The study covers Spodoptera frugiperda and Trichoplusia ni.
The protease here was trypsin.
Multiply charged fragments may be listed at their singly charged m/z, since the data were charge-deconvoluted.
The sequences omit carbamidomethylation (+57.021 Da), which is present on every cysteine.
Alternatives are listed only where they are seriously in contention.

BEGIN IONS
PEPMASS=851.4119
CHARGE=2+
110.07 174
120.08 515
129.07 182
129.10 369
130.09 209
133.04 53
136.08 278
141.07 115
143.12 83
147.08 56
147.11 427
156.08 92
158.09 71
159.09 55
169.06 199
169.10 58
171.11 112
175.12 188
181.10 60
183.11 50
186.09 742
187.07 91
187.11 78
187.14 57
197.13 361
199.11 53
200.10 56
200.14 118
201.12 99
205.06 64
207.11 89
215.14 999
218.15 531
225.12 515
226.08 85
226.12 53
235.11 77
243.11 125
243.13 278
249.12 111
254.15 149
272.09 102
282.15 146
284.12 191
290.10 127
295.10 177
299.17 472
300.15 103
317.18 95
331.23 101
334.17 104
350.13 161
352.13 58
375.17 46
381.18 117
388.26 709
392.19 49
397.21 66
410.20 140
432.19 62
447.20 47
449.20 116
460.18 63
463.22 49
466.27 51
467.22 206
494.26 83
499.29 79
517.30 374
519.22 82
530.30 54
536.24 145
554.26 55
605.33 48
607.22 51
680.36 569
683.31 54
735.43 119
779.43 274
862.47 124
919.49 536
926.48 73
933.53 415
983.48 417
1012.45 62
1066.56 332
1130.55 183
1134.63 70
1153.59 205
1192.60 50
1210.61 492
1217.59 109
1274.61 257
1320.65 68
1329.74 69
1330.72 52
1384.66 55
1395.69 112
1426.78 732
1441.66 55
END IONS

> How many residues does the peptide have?
It has 16 residues.

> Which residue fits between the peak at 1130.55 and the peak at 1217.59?
That is a gap of 87.04, so it matches serine (S) (residue mass 87.03).

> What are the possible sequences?
- ELGQGSFGM(ox)VYEGLAK (confidence 0.90)
- ELGQGSFGM(ox)VYEGIAK (confidence 0.10)
Leucine and isoleucine cannot be told apart here.

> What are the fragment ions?
- immonium F, 120.08
- y1-H2O, 129.10
- y1-NH3, 130.09
- immonium Y, 136.08
- LG-CO internal, 143.12
- y1, 147.11
- GQ-CO internal, 158.09
- EG-H2O internal, 169.06
- LG internal, 171.11
- GQ internal, 186.09
- EG internal, 187.07
- y2-H2O, 200.14
- y2-NH3, 201.12
- GM(ox) internal, 205.06
- SF-CO internal, 207.11
- a2, 215.14
- y2, 218.15
- b2-H2O, 225.12
- SF internal, 235.11
- GQG internal, 243.11
- b2, 243.13
- b3-H2O, 282.15
- LGQ internal, 299.17
- b3, 300.15
- y3, 331.23
- YEG internal, 350.13
- FGM(ox) internal, 352.13
- y4, 388.26
- b4-H2O, 410.20
- VYEG internal, 449.20
- YEGL internal, 463.22
- b5-H2O, 467.22
- y5-H2O, 499.29
- y5, 517.30
- b6-H2O, 554.26
- y6, 680.36
- y7, 779.43
- y8-CH4SO, 862.47
- y9-CH4SO, 919.49
- y9, 983.48
- y10-CH4SO, 1066.56
- y10, 1130.55
- y11-CH4SO, 1153.59
- y12-CH4SO, 1210.61
- y11, 1217.59
- y12, 1274.61
- y13-H2O, 1384.66
- y14-CH4SO, 1395.69

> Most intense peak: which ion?
What appears at m/z 215.14 is a2, namely the first 2 residues (EL), charge 1+, minus CO.

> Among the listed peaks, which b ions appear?
b2 and b3.